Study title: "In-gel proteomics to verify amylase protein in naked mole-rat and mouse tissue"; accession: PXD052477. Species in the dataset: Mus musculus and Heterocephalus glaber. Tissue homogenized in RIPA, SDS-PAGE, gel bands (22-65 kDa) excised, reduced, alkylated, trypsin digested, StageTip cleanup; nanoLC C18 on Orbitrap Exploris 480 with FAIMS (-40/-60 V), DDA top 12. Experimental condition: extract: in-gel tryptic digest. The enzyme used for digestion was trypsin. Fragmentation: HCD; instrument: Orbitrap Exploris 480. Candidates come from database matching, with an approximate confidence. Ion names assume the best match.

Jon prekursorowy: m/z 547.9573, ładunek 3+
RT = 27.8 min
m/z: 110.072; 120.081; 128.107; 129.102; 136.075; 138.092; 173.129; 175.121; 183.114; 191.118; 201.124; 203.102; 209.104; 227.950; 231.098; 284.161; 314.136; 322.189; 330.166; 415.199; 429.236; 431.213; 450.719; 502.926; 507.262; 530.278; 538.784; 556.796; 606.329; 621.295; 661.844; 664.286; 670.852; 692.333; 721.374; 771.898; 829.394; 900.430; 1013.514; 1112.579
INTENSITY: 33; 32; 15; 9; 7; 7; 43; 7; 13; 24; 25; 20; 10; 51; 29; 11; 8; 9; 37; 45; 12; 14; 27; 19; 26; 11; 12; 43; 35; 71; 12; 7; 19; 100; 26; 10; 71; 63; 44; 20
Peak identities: y1 175.121; y7 621.295; y8 692.333; y9 829.394; y9²⁺ 415.199; y10 900.430; y10²⁺ 450.719; y11 1013.514; y12 1112.579; y12²⁺ 556.796; y13²⁺ 606.329; y14²⁺ 670.852; y15²⁺ 721.374; y16²⁺ 771.898; b2 201.124; b4 431.213; b5 530.278; y14-H2O²⁺ 661.844; b2-H2O 183.114; b3-H2O 284.161; a2 173.129; int(TT) 203.102; int(AH) 209.104; int(TE) 231.098; int(LAH) 322.189; int(TEV) 330.166; int(TEVV) 429.236; immonium H 110.072
Rank 1: VTTEVVLAHAGGGSTSR
Confidence: 99%
Chemical formula: C68H116N22O25; Monoisotopic mass: 1640.8482 Da; Precursor error: +1.1 ppm; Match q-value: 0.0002; Order not shown by the fragments: G11-S16